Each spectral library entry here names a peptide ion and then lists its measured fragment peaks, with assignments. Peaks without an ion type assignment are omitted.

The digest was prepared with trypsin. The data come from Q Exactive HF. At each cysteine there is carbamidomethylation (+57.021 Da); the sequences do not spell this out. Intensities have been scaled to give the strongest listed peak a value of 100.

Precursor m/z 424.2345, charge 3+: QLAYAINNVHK
101.071:9 a_1
110.071:18 immonium H
129.102:27 y_1-H2O
130.086:16 y_1-NH3
136.076:100 immonium Y
147.113:26 y_1
157.133:29 int LA-CO
185.128:11 int LA
207.112:72 int AY-CO
214.155:20 a_2
224.139:12 b_2-H2O
225.123:10 b_2-NH3
229.093:10 int NN
235.107:43 int AY
242.149:7 b_2
266.160:22 y_2-H2O
284.171:45 y_2
295.176:13 b_3-H2O
306.144:14 int AYA
313.185:8 b_3
328.161:8 int NNV
362.707:7 y_6++
383.238:7 y_3
398.226:23 y_7++
458.239:40 b_4-H2O
465.219:13 int NNVH
479.755:11 y_8++
480.259:13 y_4-NH3
497.283:17 y_4
529.276:58 b_5-H2O
594.298:27 y_5-NH3
611.325:66 y_5
724.408:31 y_6
795.446:35 y_7
Estimated probability: 0.99

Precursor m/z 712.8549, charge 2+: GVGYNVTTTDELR
129.102:22 a_2
136.076:25 immonium Y
157.097:12 b_2
175.119:21 y_1
186.123:6 a_3
193.097:16 int GY-CO
201.123:5 int VT
214.118:18 b_3
217.081:3 int TD
221.092:6 int GY
278.113:6 int YN
288.203:10 y_2
335.135:11 int GYN
417.243:8 y_3
474.198:10 b_5-NH3
491.224:4 b_5
532.270:5 y_4
573.265:6 b_6-NH3
590.291:6 b_6
633.317:10 y_5
703.851:3 p-H2O++
734.367:26 y_6
817.401:3 y_7-H2O
835.414:100 y_7
934.483:31 y_8
1030.513:3 y_9-H2O
1031.493:3 y_9-NH3
1048.525:46 y_9
1211.586:5 y_10
1268.610:15 y_11
Estimated probability: 0.99